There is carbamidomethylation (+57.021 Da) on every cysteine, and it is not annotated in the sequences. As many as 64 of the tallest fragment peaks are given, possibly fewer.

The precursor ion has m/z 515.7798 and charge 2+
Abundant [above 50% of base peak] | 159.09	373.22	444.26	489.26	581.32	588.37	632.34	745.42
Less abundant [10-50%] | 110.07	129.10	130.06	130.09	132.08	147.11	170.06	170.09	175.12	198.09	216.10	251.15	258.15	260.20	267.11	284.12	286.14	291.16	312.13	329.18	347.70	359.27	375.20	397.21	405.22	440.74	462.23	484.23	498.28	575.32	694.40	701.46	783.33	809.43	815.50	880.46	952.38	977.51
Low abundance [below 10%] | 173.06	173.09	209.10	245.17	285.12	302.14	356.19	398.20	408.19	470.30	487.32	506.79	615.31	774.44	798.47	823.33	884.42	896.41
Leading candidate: DGLLGISGNGK (confident, 99%)
Calculated monoisotopic mass: 1029.5455 Da; Matched intensity: 23%; Protein match: Beta sliding clamp (dnaN, P9WNU1); Residues: 237-247; Measured neutral mass: 1029.545 Da; Order taken from the database: D1-G2, G8-G10
Assigned peaks:
129.10,y_1-H2O
130.09,y_1-NH3
147.11,y_1
173.06,b_2
258.15,a_3
286.14,b_3
375.20,y_4
462.23,y_5
575.32,y_6
615.31,y_7-NH3
632.34,y_7
745.42,y_8
Likely co-fragmented peptide: GGTNLTQVLK/2 at m/z 515.80, with b_3 216.10, y_2 260.20, y_3 359.27, y_4 487.32, y_5 588.37, y_6 701.46, y_7 815.50

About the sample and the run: This sample is of Mycobacterium tuberculosis H37Rv origin. The digestion used trypsin. The measurements were made on Orbitrap Eclipse.